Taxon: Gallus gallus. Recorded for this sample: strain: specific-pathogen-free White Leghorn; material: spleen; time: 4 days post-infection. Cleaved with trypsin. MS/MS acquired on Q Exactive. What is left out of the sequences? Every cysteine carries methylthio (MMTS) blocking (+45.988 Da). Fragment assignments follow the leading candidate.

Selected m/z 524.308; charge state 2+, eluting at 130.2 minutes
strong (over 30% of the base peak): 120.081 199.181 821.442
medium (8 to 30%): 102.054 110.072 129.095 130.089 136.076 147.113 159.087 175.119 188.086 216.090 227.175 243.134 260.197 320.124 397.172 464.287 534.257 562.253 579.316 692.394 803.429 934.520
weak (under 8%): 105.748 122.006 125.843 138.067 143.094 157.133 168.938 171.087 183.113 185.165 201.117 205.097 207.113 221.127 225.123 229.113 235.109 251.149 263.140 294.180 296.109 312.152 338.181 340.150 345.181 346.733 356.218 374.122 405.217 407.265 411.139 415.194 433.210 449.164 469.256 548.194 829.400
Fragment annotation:
imm E	102.054
imm F	120.081
y1	147.113
a2	199.181
int GF	205.097
int LE-18	225.123
b2	227.175
int LE	243.134
y2	260.197
int DGF	320.124
b3	356.218
y3	407.265
int LDGF	433.210
y4	464.287
y5	579.316
y6	692.394
y7-18	803.429
y7	821.442
y8	934.520
Leading candidate: LLELDGFLK 99%
Modified residues: none; Molecular formula: C50H82N10O14; Calculated mass: 1046.6012 Da; Bonds covered: 8 of 8; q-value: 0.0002; Protein: Proteasome activator complex subunit 3 (PSME3, Q5F3J5); Position in protein: 38-46; Organism: Gallus gallus; Precursor neutral mass: 1046.601 Da; Order not fixed by the main ion series: none